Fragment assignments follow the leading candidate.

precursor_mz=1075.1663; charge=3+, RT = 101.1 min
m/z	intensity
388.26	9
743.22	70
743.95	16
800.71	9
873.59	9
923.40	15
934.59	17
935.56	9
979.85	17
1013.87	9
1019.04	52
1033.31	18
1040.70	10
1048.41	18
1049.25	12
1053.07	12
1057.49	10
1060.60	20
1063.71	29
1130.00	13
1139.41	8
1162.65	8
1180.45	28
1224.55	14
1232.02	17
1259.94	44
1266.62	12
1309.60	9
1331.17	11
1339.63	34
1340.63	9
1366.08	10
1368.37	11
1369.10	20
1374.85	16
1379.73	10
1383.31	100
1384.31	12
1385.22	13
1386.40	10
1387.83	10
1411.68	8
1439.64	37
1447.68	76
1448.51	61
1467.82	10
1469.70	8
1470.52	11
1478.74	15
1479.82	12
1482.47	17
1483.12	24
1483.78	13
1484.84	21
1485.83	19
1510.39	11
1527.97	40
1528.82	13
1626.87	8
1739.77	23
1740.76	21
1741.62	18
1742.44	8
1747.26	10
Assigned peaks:
* 1447.68 = y26^2+
* 743.22 = y14^2+
* 1339.63 = y24^2+
* 1063.71 = y10
* 1180.45 = y21^2+
* 1739.77 = b14
* 1740.76 = b14 iso1
* 1484.84 = y14
* 1485.83 = y14 iso1
* 1048.41 = y19^2+
* 1482.47 = b25^2+
* 934.59 = y9
* 979.85 = y18^2+
* 1478.74 = b12
* 923.40 = y17^2+
* 1130.00 = y20^2+
* 1479.82 = b12 iso1
* 1266.62 = b10
* 1368.37 = b23^2+
* 1379.73 = b11
* 1387.83 = y13
* 1467.82 = y14-NH3
* 935.56 = y9 iso1
* 873.59 = y16^2+
* 1162.65 = y11
Leading candidate: (cam)-IC(cam)ESC(cam)GTTYHLVFNPPKVEGIC(cam)DIDGGK - 0.70; IC(cam)E(cam)SC(cam)GTTYHLVFNPPKVEGIC(cam)DIDGGK - 0.05
Too few site-determining ions to place the modification firmly.

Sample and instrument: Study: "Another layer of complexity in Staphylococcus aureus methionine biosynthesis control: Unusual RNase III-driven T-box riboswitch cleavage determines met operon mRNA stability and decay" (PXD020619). The analysed material came from Staphylococcus aureus subsp. aureus str. Newman. Sample conditions: strain: Newman; material: cells; medium: chemically defined medium without methionine; treatment: methionine addition after methionine deprivation; dose: 10 mM methionine; time: 240 min after methionine addition; method: Orbitrap Elite, label-free. Protein cleavage by trypsin. Ions fragmented via CID. MS2 resolution: low (0.5 m/z tolerance).